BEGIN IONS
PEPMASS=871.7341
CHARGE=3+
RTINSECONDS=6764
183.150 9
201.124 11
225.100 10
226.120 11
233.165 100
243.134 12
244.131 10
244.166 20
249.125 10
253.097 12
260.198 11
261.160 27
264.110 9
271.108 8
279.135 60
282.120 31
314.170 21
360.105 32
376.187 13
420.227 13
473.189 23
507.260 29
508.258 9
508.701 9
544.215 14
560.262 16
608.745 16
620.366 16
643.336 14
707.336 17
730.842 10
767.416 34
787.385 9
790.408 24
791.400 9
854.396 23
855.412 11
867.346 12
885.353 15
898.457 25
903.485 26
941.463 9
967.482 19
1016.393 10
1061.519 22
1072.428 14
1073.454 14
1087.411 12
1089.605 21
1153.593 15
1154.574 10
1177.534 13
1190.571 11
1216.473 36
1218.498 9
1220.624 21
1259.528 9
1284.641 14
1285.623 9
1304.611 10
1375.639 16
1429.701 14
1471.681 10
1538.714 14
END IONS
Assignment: SGHPTSC(cam)ASMAEIMSVLFFHTM(ox)R (90%)
Molecular formula: C111H173N31O34S4
Monoisotopic mass: 2612.1644 Da
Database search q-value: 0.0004
Source protein: transketolase (692848, Q2F645)
Neutral mass: 2612.180 Da
Fragment matches: {"264.11": "b3-H2O", "282.12": "b3", "314.17": "internal AEI", "508.70": "b10²⁺", "544.22": "b11²⁺", "560.26": "y4", "608.75": "b12²⁺", "643.34": "y5-CH4SO", "707.34": "y5", "854.40": "y6", "867.35": "b9-H2O", "885.35": "b9", "903.49": "y7-CH4SO", "967.48": "y7", "1016.39": "b10", "1153.59": "y9", "1216.47": "b12", "1220.62": "y10-CH4SO", "1284.64": "y10"}

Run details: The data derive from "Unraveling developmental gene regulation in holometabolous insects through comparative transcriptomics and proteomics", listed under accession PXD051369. Sample source (organism): Bombyx mori. Sample details: material: whole animal; time: egg, freshly laid (white); stage: egg. Cleaved with trypsin. Mass spectrometer: Orbitrap Exploris 480. Fragmentation method: HCD.